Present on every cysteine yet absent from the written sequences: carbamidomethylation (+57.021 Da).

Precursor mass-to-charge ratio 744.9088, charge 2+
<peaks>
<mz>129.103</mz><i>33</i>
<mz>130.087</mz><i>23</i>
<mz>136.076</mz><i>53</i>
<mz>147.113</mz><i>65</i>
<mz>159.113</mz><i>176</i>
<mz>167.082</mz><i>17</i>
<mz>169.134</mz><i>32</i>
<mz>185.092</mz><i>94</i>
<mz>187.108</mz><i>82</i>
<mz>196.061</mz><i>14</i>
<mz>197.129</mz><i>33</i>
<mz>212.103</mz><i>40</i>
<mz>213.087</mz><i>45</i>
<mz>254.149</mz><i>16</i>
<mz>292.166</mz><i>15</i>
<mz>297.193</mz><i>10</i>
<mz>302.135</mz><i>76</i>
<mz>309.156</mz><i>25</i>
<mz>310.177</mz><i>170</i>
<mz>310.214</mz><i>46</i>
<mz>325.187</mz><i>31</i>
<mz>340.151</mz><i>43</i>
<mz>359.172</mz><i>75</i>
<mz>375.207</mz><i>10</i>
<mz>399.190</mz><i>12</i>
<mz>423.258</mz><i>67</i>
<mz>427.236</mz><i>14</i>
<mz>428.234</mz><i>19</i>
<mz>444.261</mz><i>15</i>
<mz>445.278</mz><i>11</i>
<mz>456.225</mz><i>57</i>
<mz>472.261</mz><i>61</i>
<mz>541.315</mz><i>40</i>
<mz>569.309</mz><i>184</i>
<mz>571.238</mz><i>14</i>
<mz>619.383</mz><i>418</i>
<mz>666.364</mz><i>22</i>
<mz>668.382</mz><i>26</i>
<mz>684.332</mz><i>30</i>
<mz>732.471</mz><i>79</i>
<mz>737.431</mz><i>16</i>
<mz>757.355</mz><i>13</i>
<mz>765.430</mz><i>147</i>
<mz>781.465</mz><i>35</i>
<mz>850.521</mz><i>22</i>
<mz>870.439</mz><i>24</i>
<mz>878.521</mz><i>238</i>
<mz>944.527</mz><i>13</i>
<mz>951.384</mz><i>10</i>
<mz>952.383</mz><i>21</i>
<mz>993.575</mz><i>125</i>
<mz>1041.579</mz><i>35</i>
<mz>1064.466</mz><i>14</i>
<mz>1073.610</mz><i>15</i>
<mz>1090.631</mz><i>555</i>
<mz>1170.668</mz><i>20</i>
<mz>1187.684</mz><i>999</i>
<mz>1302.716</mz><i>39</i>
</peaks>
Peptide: SVDPPNFIPVIYK
How sure: 99%
PTMs: none
Molecular formula: C72H109N15O19
Theoretical neutral mass: 1487.8024 Da
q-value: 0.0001
From protein: AFG3-like protein 2 (LOC113499196, A0A7E5W568)
Species: Trichoplusia ni
Observed mass: 1487.803 Da
Order not fixed by the main ion series: S1-V2, N6-F7, P9-V10
Peak assignments:
129.103 → y1-H2O
130.087 → y1-NH3
136.076 → immonium Y
147.113 → y1
159.113 → a2
169.134 → int PV-CO
185.092 → int DP-CO
187.108 → b2
197.129 → int PV
212.103 → int PN
213.087 → int DP
292.166 → y2-H2O
302.135 → b3
309.156 → int PPN
310.177 → y2
310.214 → int IPV
359.172 → int PNF
375.207 → int NFI
399.190 → b4
423.258 → y3
456.225 → int PPNF
569.309 → int PPNFI
619.383 → y5
666.364 → int PPNFIP
668.382 → int PNFIPV
732.471 → y6
757.355 → b7
870.439 → b8
993.575 → y8
1073.610 → y9-NH3
1090.631 → y9
1170.668 → y10-NH3
1187.684 → y10
1302.716 → y11

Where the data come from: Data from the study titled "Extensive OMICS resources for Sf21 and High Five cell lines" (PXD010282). The study covers Spodoptera frugiperda and Trichoplusia ni. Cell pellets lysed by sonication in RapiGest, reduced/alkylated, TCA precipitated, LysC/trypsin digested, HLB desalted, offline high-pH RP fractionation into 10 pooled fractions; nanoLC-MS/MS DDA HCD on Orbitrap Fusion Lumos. Recorded for this sample: strain: High Five; material: cells; extract: tryptic peptides, high pH reversed-phase prefractionated; method: MaxQuant Andromeda peak list, HCD FTMS. Proteolysis was carried out with trypsin. The software merged each recognised isotope cluster into one peak at charge 1.